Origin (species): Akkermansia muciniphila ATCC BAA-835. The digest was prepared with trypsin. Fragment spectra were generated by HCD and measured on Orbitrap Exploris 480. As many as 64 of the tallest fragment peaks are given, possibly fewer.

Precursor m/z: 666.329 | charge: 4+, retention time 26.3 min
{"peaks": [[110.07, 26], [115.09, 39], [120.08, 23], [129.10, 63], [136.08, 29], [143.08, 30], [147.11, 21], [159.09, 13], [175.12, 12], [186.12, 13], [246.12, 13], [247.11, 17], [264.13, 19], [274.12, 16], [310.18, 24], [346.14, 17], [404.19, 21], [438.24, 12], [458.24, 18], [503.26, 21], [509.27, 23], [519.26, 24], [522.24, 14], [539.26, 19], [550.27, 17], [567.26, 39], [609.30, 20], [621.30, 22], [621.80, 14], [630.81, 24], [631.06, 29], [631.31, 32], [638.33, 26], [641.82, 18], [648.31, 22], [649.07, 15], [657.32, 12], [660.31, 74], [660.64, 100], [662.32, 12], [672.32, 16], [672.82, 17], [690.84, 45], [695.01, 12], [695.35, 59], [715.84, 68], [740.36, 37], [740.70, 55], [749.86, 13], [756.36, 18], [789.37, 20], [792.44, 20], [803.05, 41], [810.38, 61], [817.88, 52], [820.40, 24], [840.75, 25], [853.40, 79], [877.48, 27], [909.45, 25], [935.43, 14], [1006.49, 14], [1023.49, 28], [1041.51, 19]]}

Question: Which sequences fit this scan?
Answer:
  AALGMHAELARSGDMKNVDWAQYK (confident, 99%)

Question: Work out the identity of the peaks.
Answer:
y1-H2O+: 129.10
y6+: 810.38
y5+: 695.35
y19+++ isotope: 740.70
b14++: 690.84
y21+++: 803.05
a2+: 115.09
y19+++: 740.36
y22++++ 2nd isotope: 631.31
b2+: 143.08
y22++++ isotope: 631.06
imm Y: 136.08
y8+: 1023.49
imm H: 110.07
y7+: 909.45
y22+++: 840.75
b16++: 820.40
y2+: 310.18
y22++++: 630.81
y4+: 509.27
y1+: 147.11
y18++: 1041.51
b15++: 756.36
y10++: 641.82
imm W: 159.09
y3+: 438.24